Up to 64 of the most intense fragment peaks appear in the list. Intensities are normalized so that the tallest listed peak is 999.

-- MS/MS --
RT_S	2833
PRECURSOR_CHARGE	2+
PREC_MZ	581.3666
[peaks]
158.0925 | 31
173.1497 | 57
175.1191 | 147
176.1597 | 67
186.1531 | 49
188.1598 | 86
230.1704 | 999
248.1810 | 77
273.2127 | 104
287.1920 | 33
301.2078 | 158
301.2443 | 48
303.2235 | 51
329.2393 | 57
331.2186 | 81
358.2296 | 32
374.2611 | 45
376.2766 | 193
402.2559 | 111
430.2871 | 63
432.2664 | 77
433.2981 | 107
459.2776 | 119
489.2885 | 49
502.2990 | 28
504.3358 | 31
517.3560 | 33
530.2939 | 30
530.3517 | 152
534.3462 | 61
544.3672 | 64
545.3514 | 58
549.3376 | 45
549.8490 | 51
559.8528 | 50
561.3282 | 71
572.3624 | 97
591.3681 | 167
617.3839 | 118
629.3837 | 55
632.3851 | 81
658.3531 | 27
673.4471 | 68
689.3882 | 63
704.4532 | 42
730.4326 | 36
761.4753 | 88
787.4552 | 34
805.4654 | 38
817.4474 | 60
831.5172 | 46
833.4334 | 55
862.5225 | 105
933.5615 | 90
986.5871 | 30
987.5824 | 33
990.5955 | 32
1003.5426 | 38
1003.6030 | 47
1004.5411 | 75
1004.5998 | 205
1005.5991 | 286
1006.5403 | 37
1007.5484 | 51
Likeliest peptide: (+229.16)-TASPSIK(+229.16) (confidence 90%)
Theoretical neutral mass: 1160.7171 Da; Share of listed intensity explained: 31%; Cleavages seen: 4 of 6; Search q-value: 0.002; Measured neutral mass: 1160.719 Da
Fragment matches:
230.17	whole tag
303.22	a1+
331.22	b1+
374.26	a2+
376.28	y1+
402.26	b2+
489.29	b3+
572.36	p-H2O++
673.45	y4+
831.52	y6+
Looks chimeric with: (+229.16)-ATGLGTGK(+229.16) [z=2] - y2+ 433.30, b3+ 459.28, y3+ 534.35, y4+ 591.37, b5+ 629.38, y5+ 704.45, b6+ 730.43, y6+ 761.48, b7+ 787.46, y7+ 862.52

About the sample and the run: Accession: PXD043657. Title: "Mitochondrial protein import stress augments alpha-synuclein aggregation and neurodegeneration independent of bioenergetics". The sample under study is from Mus musculus. Sample conditions: material: spinal cord, Triton X-100 insoluble fraction; extract: 0.5% Triton X-100 insoluble fraction. Proteolysis was carried out with trypsin. Instrument for these spectra: Orbitrap Fusion Lumos.